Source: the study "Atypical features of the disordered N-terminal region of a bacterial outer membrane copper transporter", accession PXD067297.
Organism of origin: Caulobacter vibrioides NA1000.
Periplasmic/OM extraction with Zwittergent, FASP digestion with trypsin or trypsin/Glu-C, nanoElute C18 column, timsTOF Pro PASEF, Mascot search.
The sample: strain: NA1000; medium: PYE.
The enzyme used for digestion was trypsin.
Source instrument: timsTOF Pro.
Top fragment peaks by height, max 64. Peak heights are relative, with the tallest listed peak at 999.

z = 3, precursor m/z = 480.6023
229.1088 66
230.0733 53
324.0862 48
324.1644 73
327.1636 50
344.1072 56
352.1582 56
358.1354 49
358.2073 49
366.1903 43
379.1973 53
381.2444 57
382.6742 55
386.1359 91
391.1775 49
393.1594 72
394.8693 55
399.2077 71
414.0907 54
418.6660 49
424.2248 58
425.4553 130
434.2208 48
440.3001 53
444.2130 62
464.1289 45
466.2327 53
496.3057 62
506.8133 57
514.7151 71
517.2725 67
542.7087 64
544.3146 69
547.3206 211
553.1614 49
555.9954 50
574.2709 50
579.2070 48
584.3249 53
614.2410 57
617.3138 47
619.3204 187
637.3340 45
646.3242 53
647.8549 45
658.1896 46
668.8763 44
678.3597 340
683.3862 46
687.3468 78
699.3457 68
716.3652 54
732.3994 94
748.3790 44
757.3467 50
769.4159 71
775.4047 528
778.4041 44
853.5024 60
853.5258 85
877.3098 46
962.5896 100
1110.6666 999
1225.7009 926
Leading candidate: DVDTRPLVAQGLR
Estimated confidence: 0.80
Fragment ions:
1110.6666: y10
1225.7009: y11
547.3206: y10-NH3(2+)
853.5258: y8
399.2077: b7(2+)
544.3146: y5
381.2444: int(PLVA)